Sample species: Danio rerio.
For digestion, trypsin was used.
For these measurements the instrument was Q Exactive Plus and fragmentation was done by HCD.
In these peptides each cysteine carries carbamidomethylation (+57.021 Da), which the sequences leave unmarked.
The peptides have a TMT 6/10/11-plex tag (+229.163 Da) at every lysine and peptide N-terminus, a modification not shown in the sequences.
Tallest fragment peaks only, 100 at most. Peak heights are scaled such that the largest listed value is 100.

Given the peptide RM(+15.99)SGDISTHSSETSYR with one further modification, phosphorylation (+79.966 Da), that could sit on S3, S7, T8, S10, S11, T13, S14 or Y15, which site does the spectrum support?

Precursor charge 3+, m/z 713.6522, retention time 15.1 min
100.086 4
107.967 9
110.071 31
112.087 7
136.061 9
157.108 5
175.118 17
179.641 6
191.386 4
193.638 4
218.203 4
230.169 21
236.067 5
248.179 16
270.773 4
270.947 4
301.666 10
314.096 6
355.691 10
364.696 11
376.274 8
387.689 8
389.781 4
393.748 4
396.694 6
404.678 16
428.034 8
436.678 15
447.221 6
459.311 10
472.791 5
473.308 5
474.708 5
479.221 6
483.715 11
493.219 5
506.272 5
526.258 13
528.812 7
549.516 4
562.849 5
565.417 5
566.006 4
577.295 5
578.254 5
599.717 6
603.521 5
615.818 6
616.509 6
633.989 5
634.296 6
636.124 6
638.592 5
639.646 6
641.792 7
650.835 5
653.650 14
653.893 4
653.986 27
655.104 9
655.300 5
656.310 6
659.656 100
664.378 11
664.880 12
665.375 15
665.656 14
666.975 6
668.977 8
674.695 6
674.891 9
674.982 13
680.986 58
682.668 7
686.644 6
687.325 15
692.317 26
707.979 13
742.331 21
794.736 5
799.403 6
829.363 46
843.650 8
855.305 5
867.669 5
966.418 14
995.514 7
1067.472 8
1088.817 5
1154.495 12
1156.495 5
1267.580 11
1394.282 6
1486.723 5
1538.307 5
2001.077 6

The ions b5²⁺ at 436.678, y10 at 1154.495 and y11 at 1267.580 fit S3 and not S7. When tested against b5²⁺ at 436.678, y10 at 1154.495 and y11 at 1267.580, the placement at S3 holds and the placement at T8 does not. Compatible with b5²⁺ at 436.678, y7 at 829.363 and y8 at 966.418: S3. Not compatible: S10. Position of the modification: S3. Written out: RM(+15.99)S(+79.97)GDISTHSSETSYR.

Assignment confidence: 0.99
Marked peaks:
175.118 y1
526.258 y4
655.300 y5
742.331 y6
829.363 y7
966.418 y8
483.715 y8²⁺
1067.472 y9
1154.495 y10
1267.580 y11
634.296 y11²⁺
193.638 b1²⁺
436.678 b5²⁺
493.219 b6²⁺
157.108 y1-H2O
474.708 y8-H2O²⁺
301.666 b3-H3PO4²⁺
387.689 b5-H3PO4²⁺
578.254 b8-H2O²⁺
680.986 precursor-H3PO4³⁺
692.317 precursor-CH4SO³⁺
110.071 Imm-H
112.087 Imm-R-NH3
230.169 tag ion